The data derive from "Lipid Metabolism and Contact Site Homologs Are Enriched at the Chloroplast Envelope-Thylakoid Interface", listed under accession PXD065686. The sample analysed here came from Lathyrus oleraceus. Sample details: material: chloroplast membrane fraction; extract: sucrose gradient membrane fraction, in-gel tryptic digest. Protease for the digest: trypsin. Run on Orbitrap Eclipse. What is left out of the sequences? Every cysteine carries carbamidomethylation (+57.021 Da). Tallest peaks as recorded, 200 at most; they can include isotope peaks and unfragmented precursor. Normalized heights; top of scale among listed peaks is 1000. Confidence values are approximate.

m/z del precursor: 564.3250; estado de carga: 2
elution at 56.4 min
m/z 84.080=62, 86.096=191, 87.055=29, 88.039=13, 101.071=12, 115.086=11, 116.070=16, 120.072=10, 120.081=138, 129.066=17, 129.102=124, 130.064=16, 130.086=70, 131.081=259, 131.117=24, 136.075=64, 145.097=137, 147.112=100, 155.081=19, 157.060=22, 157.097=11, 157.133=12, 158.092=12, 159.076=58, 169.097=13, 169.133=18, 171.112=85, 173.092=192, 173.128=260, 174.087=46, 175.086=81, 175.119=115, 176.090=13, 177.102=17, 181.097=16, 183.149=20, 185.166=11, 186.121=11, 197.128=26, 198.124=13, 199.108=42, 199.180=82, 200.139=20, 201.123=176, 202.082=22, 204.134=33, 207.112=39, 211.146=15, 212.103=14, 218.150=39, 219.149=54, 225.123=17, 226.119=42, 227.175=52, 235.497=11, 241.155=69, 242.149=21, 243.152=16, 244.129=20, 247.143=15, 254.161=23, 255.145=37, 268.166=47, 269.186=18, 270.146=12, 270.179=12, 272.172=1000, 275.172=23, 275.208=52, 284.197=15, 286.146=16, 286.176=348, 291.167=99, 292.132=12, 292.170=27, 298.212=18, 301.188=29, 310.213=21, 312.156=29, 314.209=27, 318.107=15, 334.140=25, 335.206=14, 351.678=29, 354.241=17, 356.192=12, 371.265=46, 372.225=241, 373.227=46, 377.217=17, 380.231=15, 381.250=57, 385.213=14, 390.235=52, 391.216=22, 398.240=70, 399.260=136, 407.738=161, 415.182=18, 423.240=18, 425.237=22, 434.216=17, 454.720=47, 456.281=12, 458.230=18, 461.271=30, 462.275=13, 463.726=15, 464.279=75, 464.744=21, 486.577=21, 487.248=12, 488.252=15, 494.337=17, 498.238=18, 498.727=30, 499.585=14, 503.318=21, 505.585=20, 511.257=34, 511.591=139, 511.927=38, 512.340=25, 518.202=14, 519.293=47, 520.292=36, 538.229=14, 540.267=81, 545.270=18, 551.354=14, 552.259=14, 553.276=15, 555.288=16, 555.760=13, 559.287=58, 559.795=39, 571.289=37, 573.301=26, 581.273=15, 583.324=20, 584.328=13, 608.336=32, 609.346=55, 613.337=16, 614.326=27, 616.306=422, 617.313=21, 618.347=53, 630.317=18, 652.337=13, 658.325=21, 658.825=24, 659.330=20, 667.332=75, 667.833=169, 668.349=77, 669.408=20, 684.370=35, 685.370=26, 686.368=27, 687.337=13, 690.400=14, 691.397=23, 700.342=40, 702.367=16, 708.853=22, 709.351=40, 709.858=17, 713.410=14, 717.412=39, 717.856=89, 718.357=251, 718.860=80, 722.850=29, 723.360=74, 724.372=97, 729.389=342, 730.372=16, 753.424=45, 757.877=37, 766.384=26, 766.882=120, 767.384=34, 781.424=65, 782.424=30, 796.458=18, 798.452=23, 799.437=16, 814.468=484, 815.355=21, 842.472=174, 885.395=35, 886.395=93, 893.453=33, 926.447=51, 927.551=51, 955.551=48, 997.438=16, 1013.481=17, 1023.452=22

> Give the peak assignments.
- 175.119: y1 +R
- 272.172: y2 +P
- 559.287: y5 +ATD
- 616.306: y6 +G
- 729.389: y7 +L
- 842.472: y8 +L
- 955.551: y9 +L
- 173.092: b2 +TA
- 286.176: b3 +L
- 399.260: b4 +L
- 512.340: b5 +L
- 158.092: y1-NH3
- 254.161: y2-H2O
- 255.145: y2-NH3
- 356.192: y7-H2O++
- 155.081: b2-H2O
- 268.166: b3-H2O
- 381.250: b4-H2O
- 494.337: b5-H2O
- 551.354: b6-H2O
- 145.097: a2
- 371.265: a4
- 242.149: internal-LGA
- 284.197: internal-LLG
- 298.212: internal-ALL
- 86.096: imm(L/I)
- 88.039: imm(D)
- 617.313: y6 iso1

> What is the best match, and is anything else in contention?
TALLLGATDPR
Assignment confidence: confident
Also possible: nothing close